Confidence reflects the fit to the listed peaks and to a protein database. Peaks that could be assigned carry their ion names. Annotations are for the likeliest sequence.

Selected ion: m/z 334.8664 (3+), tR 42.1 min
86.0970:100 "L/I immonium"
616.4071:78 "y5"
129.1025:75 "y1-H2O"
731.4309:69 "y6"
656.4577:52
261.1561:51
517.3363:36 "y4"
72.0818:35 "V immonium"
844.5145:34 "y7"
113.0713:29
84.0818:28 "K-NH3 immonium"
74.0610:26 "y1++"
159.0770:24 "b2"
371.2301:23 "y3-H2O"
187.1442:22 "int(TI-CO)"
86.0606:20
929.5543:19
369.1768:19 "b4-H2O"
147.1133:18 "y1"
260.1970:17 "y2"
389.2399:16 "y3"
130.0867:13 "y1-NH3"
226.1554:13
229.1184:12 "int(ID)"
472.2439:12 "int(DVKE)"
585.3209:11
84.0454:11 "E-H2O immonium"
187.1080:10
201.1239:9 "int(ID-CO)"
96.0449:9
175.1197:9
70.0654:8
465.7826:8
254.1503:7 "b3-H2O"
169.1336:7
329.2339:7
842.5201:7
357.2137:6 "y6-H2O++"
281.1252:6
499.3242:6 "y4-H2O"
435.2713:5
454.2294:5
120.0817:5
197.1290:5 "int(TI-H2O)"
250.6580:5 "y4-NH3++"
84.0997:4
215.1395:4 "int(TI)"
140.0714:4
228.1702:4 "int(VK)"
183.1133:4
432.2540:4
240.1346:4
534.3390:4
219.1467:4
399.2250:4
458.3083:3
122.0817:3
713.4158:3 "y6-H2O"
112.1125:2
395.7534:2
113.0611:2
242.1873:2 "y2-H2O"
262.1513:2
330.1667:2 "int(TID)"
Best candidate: GTIDVKELK (confidence 0.99)
Calculated monoisotopic mass: 1001.5757 Da
Share of listed intensity explained: 69%
Cleavages seen: 7 of 8
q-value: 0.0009
Order not shown by the fragments: G1-T2

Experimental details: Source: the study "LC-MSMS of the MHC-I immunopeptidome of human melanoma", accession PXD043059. Biological source: Homo sapiens. Conditions of this sample: extract: MHC class I immunoprecipitated peptides. No digest: the peptides were measured without adding a protease. Measurements were performed with orbitrap as the instrument.